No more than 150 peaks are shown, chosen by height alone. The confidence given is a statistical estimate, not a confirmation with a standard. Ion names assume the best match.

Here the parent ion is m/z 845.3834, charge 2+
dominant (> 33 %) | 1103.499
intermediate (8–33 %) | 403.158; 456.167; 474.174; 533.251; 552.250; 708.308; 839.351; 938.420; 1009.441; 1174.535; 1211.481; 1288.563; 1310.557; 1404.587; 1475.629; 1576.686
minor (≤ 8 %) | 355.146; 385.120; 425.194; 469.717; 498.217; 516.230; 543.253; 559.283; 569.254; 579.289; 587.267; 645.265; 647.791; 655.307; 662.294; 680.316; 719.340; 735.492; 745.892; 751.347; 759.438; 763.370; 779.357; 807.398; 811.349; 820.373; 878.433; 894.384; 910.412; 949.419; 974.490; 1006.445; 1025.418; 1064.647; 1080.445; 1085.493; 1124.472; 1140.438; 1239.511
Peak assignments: 533.251 -> y4, 719.340 -> y5, 820.373 -> y6, 949.419 -> y7, 1006.445 -> y8, 1103.499 -> y9, 552.250 -> y9^2, 1174.535 -> y10, 1404.587 -> y12, 1475.629 -> y13, 1576.686 -> y14, 516.230 -> b5, 587.267 -> b6, 647.791 -> b12^2, 1085.493 -> y9-H2O, 543.253 -> y9-H2O^2, 498.217 -> b5-H2O, 569.254 -> b6-H2O, 425.194 -> TWH internal, 708.308 -> PGETWH internal
Best candidate: ITADDAPGETWHMVF
Conf.: high, 99%
Modifications: none | Share of listed intensity explained: 52% | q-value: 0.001 | Observed mass: 1688.752 Da | Peptide ends: one end was not made by the enzyme

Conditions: Origin (species): Arabidopsis thaliana. Recorded for this sample: strain: Col-0; time: 2.5 weeks growth; medium: soil, 16 hour photoperiod. The digestion used trypsin. Which instrument? Q Exactive.